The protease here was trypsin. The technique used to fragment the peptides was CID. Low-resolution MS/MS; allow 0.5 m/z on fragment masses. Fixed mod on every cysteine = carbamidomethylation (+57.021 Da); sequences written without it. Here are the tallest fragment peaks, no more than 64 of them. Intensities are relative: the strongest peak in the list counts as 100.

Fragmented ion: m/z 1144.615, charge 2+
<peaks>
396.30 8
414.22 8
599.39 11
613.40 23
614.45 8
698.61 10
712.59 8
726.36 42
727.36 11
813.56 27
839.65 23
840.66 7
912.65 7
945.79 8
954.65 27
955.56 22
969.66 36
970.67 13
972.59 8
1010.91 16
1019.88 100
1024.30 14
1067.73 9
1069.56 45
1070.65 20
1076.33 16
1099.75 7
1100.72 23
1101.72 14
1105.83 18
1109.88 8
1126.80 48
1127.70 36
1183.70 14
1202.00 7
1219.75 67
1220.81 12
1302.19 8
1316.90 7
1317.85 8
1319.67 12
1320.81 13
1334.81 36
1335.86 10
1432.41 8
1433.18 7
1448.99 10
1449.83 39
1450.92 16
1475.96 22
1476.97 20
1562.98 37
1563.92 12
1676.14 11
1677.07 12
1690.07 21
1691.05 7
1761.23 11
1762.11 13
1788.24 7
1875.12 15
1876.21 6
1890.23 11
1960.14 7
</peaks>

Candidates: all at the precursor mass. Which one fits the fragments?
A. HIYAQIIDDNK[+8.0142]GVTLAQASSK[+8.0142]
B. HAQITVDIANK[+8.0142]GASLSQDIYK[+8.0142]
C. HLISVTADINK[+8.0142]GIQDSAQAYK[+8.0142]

A; HIYAQIIDDNK[+8.0142]GVTLAQASSK[+8.0142]. Matched b and y ions by option: 28 for A, 3 for B and 4 for C.

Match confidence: 0.99
Ions assigned:
- 1019.88: y19++
- 1219.75: y12
- 1069.56: b9
- 726.36: b6
- 1449.83: y14
- 1562.98: y15
- 1334.81: y13
- 969.66: y10
- 813.56: y8
- 954.65: b8
- 613.40: b5
- 839.65: b7
- 1475.96: b13
- 1690.07: b15
- 1476.97: b13 isotope
- 1070.65: b9 isotope
- 1105.83: y11
- 1450.92: y14 isotope
- 1076.33: y20++
- 1875.12: y18
- 1183.70: b10
- 1024.30: b19++
- 970.67: y10 isotope
- 1563.92: y15 isotope
- 1220.81: y12 isotope
- 1677.07: y16 isotope
- 1319.67: b11
- 1676.14: y16
- 727.36: b6 isotope
- 599.39: y6
- 1335.86: y13 isotope
- 1317.85: y13-NH3
- 712.59: y7
- 614.45: b5 isotope
- 396.30: b3-H2O
- 414.22: b3
- 912.65: y9
- 1691.05: b15 isotope
- 1316.90: y13-H2O
- 840.66: b7 isotope
- 1960.14: b18
- 1876.21: y18 isotope